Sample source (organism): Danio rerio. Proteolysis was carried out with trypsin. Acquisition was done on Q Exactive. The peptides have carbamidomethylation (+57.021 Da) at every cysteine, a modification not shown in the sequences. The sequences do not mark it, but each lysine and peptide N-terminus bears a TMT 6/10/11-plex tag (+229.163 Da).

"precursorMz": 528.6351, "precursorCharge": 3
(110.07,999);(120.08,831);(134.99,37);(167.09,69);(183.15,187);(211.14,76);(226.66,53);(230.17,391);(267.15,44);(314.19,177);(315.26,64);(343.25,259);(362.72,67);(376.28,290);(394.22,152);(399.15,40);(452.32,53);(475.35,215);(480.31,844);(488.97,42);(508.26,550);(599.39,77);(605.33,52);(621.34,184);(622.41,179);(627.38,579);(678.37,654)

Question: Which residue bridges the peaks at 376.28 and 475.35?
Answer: The observed gap, 99.07, agrees with the residue mass of valine (V), 99.07.

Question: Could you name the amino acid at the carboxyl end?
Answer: Residue: lysine (K).

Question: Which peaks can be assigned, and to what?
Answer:
y1 +K: 376.28
y2 +V: 475.35
y3 +F: 622.41
b2 +YD: 508.26
b3 +L: 621.34
b4 +G: 678.37
imm(H): 110.07
imm(F): 120.08
intact tag: 230.17

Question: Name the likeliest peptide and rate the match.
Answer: YDLGHFFVK, very strong

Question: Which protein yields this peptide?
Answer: Flavin reductase (NADPH) (blvrb, A0A8M1N0W6), residues 180 to 188.

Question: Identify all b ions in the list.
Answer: b2, b3 and b4.